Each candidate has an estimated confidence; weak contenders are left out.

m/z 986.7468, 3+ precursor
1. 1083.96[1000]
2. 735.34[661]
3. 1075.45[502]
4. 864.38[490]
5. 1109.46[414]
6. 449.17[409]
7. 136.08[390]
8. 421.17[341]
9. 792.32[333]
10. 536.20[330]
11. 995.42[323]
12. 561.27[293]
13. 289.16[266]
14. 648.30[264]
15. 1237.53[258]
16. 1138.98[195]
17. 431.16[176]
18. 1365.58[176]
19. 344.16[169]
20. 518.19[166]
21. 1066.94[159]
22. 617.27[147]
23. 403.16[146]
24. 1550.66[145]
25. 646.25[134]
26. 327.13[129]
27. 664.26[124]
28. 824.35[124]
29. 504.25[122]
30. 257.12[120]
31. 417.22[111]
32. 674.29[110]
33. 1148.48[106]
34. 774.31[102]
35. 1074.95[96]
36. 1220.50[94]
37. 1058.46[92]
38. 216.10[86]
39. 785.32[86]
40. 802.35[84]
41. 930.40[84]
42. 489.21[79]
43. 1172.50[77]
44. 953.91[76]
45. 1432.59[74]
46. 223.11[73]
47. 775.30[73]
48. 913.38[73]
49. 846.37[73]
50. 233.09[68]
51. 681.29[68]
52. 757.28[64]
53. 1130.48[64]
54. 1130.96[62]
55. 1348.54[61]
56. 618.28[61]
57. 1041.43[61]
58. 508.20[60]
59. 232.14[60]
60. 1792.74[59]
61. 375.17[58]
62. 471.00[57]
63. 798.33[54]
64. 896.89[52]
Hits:
#1 [Gln->pyro-Glu]-QSSYSQQPYNNQGQQQNMESSGSQGGR, probability 99%
Elemental formula: C117H176N40O49S
Calculated monoisotopic mass: 2957.2231 Da
Intensity explained: 81%
Source protein: TATA-binding protein-associated factor 2N (TAF15, Q92804)
Protein's organism: Homo sapiens
Precursor neutral mass: 2957.219 Da
Order not shown by the fragments: Q1-Y4, P8-Y9, N11-Q12, G13-Q14, G26-R27
Identified fragments:
| m/z | ion |
|---|---|
| 136.08 | Imm-Y |
| 216.10 | SQ internal |
| 232.14 | y2 |
| 257.12 | QQ internal |
| 289.16 | y3 |
| 344.16 | SQQ internal |
| 375.17 | PYN internal |
| 417.22 | y4 |
| 421.17 | a4 |
| 431.16 | b4-H2O |
| 449.17 | b4 |
| 489.21 | y10-H2O²⁺ |
| 504.25 | y5 |
| 518.19 | b5-H2O |
| 536.20 | b5 |
| 561.27 | y6 |
| 617.27 | PYNNQ internal |
| 646.25 | b6-H2O |
| 648.30 | y7 |
| 664.26 | b6 |
| 674.29 | y13-H2O²⁺ |
| 735.34 | y8 |
| 774.31 | b7-H2O |
| 792.32 | b7 |
| 846.37 | y9-H2O |
| 864.38 | y9 |
| 896.89 | y17²⁺ |
| 953.91 | y18²⁺ |
| 995.42 | y10 |
| 1074.95 | y20-H2O²⁺ |
| 1075.45 | y20-NH3²⁺ |
| 1083.96 | y20²⁺ |
| 1109.46 | y11 |
| 1138.98 | y21-H2O²⁺ |
| 1220.50 | y12-NH3 |
| 1237.53 | y12 |
| 1348.54 | y13-NH3 |
| 1365.58 | y13 |
| 1550.66 | y15 |

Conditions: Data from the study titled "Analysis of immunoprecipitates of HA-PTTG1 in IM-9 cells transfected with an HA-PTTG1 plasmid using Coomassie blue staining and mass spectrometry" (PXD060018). Taxon: Homo sapiens. Experimental condition: strain: IM-9; material: cells; genotype: overexpression of HA-PTTG1; treatment: anti-HA immunoprecipitation (bait HA-PTTG1); extract: anti-HA agarose immunoprecipitate, SDS-PAGE gel bands. The enzyme used for digestion was trypsin. Instrument: LTQ Orbitrap (fragmentation by HCD).